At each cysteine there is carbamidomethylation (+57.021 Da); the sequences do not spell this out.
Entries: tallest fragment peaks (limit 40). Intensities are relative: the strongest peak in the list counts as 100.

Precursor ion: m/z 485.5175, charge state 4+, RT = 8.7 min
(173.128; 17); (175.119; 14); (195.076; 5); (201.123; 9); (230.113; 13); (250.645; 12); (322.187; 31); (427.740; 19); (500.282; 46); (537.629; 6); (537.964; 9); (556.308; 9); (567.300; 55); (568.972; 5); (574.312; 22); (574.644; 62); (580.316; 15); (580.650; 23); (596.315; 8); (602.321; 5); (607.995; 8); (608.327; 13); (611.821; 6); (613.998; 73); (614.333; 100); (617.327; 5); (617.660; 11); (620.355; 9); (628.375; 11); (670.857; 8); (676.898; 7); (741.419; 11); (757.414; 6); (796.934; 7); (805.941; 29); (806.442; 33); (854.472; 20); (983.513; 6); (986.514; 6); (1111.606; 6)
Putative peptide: VTQEEIKKEPEKPIDR (prob. 0.99)
Modifications: none
Monoisotopic mass: 1938.0422 Da
Precursor error: -0.7 ppm
Matched intensity: 67%
Marked peaks: 175.119 y1; 500.282 y4; 250.645 y4++; 628.375 y5; 757.414 y6; 854.472 y7; 427.740 y7++; 983.513 y8; 1111.606 y9; 556.308 y9++; 620.355 y10++; 676.898 y11++; 741.419 y12++; 805.941 y13++; 537.629 y13+++; 580.316 y14+++; 613.998 y15+++; 201.123 b2; 796.934 y13-H2O++; 173.128 a2; 230.113 TQ internal; 537.964 y13+++ M+1; 580.650 y14+++ M+1; 614.333 y15+++ M+1; 806.442 y13++ M+1

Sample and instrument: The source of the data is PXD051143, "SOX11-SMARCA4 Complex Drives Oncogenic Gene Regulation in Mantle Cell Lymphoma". The sample was prepared from Homo sapiens. Sample conditions: strain: JVM2; material: nuclear protein extract; genotype: BioID2-SOX11 fusion; treatment: doxycycline 0.1 ug/mL and biotin 50 uM; time: 24 h; extract: streptavidin pull-down of biotinylated proteins. Digestion protease: trypsin. The measurements used Orbitrap Fusion Lumos as the mass spectrometer and HCD for fragmentation.